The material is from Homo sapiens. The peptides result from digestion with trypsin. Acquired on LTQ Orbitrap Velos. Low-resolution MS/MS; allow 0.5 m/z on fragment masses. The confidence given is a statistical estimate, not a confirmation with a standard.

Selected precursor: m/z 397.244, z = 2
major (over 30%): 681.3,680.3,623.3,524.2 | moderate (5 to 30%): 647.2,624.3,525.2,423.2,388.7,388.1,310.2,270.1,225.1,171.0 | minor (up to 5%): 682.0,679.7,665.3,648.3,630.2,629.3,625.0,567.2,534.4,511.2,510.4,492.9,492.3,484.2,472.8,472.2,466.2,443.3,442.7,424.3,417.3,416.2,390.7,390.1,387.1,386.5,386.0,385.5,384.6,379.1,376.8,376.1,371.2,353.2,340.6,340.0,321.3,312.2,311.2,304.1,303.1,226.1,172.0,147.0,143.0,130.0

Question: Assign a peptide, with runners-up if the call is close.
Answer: LGLLSYK (prob. 0.90); alternatively LGLSLYK (prob. 0.05)
The order of two neighbouring residues is in doubt.

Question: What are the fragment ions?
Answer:
143.0: a2
147.0: y1
171.0: b2
310.2: y2
312.2: y5++
388.1: p-H2O++
484.2: b5
510.4: y4
623.3: y5
624.3: y5 M+1
629.3: b6-H2O
647.2: b6
648.3: b6 M+1
680.3: y6
681.3: y6 M+1